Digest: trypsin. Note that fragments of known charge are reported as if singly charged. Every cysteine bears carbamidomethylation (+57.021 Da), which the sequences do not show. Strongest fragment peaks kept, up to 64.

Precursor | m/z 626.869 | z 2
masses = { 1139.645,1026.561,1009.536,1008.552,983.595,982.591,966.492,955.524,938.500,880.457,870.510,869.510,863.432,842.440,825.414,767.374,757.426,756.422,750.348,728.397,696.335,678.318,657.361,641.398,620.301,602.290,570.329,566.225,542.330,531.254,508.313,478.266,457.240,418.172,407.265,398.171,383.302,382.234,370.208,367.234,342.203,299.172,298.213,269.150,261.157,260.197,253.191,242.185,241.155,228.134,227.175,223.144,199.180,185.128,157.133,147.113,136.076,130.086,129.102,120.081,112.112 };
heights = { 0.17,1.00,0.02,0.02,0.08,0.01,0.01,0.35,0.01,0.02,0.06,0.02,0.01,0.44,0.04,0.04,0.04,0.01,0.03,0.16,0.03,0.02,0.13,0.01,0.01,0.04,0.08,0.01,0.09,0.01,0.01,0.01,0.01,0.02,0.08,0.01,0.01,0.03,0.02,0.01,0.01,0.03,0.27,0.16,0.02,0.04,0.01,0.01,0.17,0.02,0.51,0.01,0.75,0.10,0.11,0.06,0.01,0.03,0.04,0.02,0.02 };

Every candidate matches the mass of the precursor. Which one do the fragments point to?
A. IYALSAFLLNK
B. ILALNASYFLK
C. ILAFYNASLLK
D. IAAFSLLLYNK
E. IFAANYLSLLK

Final answer: B, ILALNASYFLK.

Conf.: almost certain
Fragment ions: 120.08 [imm F], 129.10 [y1-H2O], 130.09 [y1-NH3], 136.08 [imm Y], 147.11 [y1], 157.13 [internal-LA-CO], 185.13 [internal-LA], 199.18 [a2], 227.18 [b2], 228.13 [internal-LN], 242.19 [y2-H2O], 260.20 [y2], 298.21 [b3], 299.17 [internal-ALN], 370.21 [internal-ALNA], 398.17 [internal-SYF], 407.27 [y3], 478.27 [y8^2], 508.31 [b5-NH3], 570.33 [y4], 657.36 [y5], 728.40 [y6], 825.41 [y7-NH3], 842.44 [y7], 938.50 [y8-NH3], 955.52 [y8], 1008.55 [y9-H2O], 1009.54 [y9-NH3], 1026.56 [y9], 1139.65 [y10]